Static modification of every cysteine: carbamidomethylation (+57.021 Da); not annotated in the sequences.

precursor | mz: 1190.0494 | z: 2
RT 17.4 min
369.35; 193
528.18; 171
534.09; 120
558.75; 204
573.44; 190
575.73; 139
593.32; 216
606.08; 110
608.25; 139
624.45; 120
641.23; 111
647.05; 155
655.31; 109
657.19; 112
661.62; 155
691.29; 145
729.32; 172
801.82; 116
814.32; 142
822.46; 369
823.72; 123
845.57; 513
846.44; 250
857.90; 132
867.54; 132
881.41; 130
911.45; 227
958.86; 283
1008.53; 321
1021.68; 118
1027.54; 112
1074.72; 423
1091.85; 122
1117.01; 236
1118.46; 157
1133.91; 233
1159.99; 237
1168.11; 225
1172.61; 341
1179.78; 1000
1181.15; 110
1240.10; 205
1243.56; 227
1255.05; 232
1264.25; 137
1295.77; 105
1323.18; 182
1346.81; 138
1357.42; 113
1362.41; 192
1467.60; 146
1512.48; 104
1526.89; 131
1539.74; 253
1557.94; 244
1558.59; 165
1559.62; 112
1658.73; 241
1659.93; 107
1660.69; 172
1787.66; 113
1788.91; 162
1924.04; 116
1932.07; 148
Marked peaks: y7 at 822.46; y9 +SV at 1008.53; b5 at 528.18; b6 +L at 641.23; b10 at 1027.54; b15 at 1557.94; b16 +T at 1658.73; b6-NH3 at 624.45; b15-H2O at 1539.74; parent-H2O^2+ at 1181.15
Match: KVDNALQSGNSQESVTEQDSKD
Match confidence: highly likely
Other possibilities: none close
Modifications: none | Monoisotopic mass: 2378.0834 Da | Matched intensity: 17% | Bonds covered: 6 of 21 | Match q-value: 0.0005 | Peptide ends: one end was not made by the enzyme

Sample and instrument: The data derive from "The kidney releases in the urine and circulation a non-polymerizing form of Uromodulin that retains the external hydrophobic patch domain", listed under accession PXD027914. Species of origin: Homo sapiens. Conditions of this sample: method: Orbitrap Fusion Lumos, chymotrypsin digest, CID. enzyme=chymotrypsin. The experiment used CID for fragmentation. Fragments were measured at unit resolution, so match them within 0.5 m/z.